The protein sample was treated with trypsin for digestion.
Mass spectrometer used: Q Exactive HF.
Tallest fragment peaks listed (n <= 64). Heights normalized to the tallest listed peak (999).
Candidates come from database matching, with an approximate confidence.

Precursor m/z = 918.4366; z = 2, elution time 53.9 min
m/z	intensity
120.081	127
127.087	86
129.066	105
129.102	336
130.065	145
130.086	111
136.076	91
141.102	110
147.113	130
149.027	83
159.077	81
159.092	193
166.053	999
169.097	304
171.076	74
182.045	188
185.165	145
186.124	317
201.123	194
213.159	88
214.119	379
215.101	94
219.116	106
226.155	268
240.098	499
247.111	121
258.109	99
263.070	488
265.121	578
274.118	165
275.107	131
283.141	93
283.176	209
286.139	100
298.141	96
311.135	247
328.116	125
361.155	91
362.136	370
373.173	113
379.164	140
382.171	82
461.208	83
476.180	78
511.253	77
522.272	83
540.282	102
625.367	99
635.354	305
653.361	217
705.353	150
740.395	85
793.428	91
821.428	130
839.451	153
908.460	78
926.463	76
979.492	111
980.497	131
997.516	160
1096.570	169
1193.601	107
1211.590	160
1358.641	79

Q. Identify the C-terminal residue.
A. The residue is methionine (M).

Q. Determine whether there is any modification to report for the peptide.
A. Yes. Mods: oxidation on M16.

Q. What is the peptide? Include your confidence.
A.
#1 EQGPKIWSSVDMVNVM[Oxidation]	99%

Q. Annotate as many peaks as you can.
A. 166.053 is y1, 265.121 is y2, 240.098 is b2-H2O, 362.136 is y3-NH3, 635.354 is b6-H2O, 653.361 is b6, 283.176 is GPK internal, 201.123 is y2-CH4SO, 159.092 is Imm-W, 379.164 is y3, 821.428 is b7-H2O, 247.111 is y2-H2O, 540.282 is b5, 625.367 is a6, 258.109 is b2, 283.141 is QGP internal, 361.155 is y3-H2O, 522.272 is b5-H2O, 461.208 is y4-NH3, 1358.641 is b12, 908.460 is b8-H2O

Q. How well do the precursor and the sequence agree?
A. The deviation from the calculated m/z of 918.4370 is -0.4 ppm.

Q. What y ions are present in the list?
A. y1, y2 and y3.